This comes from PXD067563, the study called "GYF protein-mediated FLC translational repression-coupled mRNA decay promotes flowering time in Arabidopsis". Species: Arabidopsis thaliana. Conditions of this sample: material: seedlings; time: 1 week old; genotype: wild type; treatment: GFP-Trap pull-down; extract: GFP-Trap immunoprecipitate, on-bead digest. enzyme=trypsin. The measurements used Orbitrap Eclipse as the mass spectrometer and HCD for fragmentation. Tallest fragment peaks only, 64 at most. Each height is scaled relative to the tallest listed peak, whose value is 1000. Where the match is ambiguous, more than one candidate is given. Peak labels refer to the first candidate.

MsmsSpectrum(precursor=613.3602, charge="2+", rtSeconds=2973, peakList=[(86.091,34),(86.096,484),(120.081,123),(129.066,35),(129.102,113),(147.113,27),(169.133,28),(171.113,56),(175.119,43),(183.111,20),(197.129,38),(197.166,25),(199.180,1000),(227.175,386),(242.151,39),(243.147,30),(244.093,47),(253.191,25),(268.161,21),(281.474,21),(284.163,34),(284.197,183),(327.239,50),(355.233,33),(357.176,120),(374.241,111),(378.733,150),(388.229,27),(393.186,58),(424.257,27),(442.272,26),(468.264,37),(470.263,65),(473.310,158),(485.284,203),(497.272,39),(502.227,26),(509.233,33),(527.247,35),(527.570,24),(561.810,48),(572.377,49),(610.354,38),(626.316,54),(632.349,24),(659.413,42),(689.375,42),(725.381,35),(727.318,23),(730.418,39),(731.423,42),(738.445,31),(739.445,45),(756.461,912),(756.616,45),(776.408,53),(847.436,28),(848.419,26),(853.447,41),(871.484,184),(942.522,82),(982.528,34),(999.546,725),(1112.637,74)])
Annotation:
199.180  a2
756.461  y7
999.546  y10
86.096  immonium L/I
227.175  b2
871.484  y8
284.197  b3
473.310  y4
378.733  y7^2+
357.176  int LGAD
129.102  y1-H2O
374.241  y3
942.522  y9
1112.637  y11
470.263  b5
171.113  int LG
327.239  a4
572.377  y5
244.093  int GAD
739.445  y7-NH3
659.413  y6
497.272  int PSVVN
242.151  int LGA
610.354  int PSVVNL
129.066  int GA
982.528  y10-NH3
284.163  int PSV
355.233  b4
738.445  y7-H2O
147.113  y1
Proposed peptide: LLGADPSVVNLK, secure, 99%
Elemental formula: C55H96N14O17; Explained intensity: 79%; Backbone bonds with an ion: 10 of 11; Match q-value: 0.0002